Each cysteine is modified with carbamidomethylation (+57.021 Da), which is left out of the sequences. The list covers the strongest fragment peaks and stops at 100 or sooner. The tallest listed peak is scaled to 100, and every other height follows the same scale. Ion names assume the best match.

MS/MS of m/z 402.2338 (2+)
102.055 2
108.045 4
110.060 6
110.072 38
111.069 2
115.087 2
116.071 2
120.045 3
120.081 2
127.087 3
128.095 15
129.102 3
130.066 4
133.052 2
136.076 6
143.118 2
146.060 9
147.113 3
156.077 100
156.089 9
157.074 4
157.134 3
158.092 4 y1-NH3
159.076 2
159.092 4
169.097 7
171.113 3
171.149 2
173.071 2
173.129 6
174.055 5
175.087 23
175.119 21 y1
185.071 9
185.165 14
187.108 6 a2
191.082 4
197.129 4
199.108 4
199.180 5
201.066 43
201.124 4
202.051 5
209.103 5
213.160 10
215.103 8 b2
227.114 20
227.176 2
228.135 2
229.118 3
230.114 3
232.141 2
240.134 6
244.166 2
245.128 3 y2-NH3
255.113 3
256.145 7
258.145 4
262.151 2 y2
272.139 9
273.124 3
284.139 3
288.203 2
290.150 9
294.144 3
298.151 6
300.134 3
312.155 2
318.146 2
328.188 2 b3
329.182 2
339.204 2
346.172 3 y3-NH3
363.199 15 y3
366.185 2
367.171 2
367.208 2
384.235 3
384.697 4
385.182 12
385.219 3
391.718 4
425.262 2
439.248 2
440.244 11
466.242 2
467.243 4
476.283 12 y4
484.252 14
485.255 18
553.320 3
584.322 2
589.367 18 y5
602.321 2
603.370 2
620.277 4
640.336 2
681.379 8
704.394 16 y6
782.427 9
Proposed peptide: VDLITSR (firm)
Mods: none; Chemical formula: C34H62N10O12; Bonds covered: 6 of 6; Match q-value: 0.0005; Source protein: RNA-binding protein KhpA (khpA, P9WFM7); Species: Mycobacterium tuberculosis; Observed mass: 802.453 Da; Order not fixed by the main ion series: none

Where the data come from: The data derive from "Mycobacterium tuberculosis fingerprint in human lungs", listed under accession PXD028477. Species listed for the study: Homo sapiens and Mycobacterium tuberculosis H37Rv. Sample conditions: material: exhaled breath condensate; extract: total protein, trypsin digest. The digestion used trypsin. MS used: Q Exactive HF-X.